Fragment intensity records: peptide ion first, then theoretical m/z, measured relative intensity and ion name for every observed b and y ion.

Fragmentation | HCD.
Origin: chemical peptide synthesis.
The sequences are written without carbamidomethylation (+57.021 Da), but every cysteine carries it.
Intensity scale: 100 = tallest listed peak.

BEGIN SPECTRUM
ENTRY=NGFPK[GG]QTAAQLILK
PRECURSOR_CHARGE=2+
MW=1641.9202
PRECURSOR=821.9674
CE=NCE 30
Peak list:
MZ=147.113 | int=5 | annotation=y1
MZ=172.072 | int=10 | annotation=b2
MZ=260.197 | int=10 | annotation=y2
MZ=319.140 | int=22 | annotation=b3
MZ=373.281 | int=5 | annotation=y3
MZ=662.901 | int=100 | annotation=y11 2+
MZ=685.461 | int=3 | annotation=y6
MZ=736.435 | int=13 | annotation=y12 2+
MZ=756.498 | int=3 | annotation=y7
MZ=764.946 | int=5 | annotation=y13 2+
MZ=857.545 | int=10 | annotation=y8
MZ=985.604 | int=8 | annotation=y9
MZ=1157.570 | int=2 | annotation=b10
MZ=1227.742 | int=6 | annotation=y10
MZ=1324.795 | int=22 | annotation=y11
END SPECTRUM

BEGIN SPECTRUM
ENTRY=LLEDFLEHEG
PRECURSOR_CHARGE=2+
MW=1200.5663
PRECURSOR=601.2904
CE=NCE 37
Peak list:
MZ=227.175 | int=49 | annotation=b2
MZ=342.141 | int=100 | annotation=y3
MZ=471.183 | int=24 | annotation=y4
MZ=584.267 | int=20 | annotation=y5
MZ=731.336 | int=13 | annotation=y6
MZ=846.363 | int=15 | annotation=y7
MZ=975.405 | int=26 | annotation=y8
MZ=1088.490 | int=8 | annotation=y9
END SPECTRUM

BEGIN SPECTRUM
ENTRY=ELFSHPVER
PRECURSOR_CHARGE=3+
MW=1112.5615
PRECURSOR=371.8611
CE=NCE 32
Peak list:
MZ=175.119 | int=18 | annotation=y1
MZ=250.645 | int=6 | annotation=y4 2+
MZ=304.162 | int=3 | annotation=y2
MZ=319.174 | int=12 | annotation=y5 2+
MZ=362.690 | int=7 | annotation=y6 2+
MZ=403.230 | int=5 | annotation=y3
MZ=436.225 | int=4 | annotation=y7 2+
MZ=500.283 | int=100 | annotation=y4
MZ=637.342 | int=6 | annotation=y5
MZ=724.374 | int=4 | annotation=y6
END SPECTRUM